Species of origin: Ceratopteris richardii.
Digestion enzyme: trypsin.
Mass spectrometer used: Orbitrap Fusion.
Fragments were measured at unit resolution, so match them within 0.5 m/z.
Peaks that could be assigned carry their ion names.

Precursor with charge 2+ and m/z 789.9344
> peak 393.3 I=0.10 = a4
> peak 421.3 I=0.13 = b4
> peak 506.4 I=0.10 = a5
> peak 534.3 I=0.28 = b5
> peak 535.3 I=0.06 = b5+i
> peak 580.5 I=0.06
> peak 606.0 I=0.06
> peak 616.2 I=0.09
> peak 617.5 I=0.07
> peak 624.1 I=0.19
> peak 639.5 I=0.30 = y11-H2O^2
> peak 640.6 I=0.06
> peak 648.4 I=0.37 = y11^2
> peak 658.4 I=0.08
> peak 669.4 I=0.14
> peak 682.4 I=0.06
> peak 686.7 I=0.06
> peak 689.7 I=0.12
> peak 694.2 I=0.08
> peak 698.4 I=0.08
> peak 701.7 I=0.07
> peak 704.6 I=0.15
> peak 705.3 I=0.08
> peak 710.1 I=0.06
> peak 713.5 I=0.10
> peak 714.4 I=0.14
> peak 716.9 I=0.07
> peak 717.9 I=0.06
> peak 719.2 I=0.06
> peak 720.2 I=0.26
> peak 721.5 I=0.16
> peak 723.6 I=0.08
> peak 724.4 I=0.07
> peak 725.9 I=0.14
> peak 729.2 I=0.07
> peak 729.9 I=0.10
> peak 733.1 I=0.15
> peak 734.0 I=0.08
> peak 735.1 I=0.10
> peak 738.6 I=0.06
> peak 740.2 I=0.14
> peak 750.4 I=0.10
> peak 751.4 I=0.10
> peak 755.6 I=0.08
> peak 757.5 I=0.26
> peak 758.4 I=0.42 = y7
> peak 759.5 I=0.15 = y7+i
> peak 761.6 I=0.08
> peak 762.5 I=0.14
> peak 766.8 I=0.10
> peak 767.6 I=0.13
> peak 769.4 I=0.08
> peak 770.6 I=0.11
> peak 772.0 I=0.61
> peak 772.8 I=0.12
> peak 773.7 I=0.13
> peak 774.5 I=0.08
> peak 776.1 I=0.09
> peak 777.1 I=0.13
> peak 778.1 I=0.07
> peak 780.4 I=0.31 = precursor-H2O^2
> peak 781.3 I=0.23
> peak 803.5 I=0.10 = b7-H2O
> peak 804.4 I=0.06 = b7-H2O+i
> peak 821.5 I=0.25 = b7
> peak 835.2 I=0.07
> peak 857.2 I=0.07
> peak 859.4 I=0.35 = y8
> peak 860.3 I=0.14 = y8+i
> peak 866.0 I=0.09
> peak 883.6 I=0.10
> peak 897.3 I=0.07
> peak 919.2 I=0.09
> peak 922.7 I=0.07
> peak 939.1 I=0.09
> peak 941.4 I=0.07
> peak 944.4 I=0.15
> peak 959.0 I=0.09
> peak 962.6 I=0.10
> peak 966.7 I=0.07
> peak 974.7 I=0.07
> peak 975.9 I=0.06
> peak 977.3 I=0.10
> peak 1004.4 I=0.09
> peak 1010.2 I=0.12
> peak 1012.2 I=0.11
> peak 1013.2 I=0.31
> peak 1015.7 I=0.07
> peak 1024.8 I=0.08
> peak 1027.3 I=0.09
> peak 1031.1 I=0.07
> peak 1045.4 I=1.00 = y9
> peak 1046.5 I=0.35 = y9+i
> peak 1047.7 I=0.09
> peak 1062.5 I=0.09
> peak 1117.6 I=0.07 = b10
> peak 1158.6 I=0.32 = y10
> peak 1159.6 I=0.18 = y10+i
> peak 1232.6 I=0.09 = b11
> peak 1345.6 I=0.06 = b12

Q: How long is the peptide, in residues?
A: 14 residues long.

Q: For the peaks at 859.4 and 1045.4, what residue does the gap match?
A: Here the gap is 186.0, a match for tryptophan (W) with its residue mass of 186.1.

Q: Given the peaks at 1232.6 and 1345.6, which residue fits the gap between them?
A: The separation is 113.0, consistent with leucine or isoleucine (L/I) at residue mass 113.1.

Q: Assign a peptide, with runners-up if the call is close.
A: VALHIWTPAQDISK [99%]

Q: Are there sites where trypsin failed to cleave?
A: Count: 0.

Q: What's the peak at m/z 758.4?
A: mz=758.4; ion=y7; description=the last 7 residues (PAQDISK), charge 1+

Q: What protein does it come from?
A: Puromycin-sensitive aminopeptidase (KP509_03G019600, A0A8T2UXW5), residues 326 to 339 (shared; other genes: 2).

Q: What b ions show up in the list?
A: b4, b5, b7, b10, b11 and b12.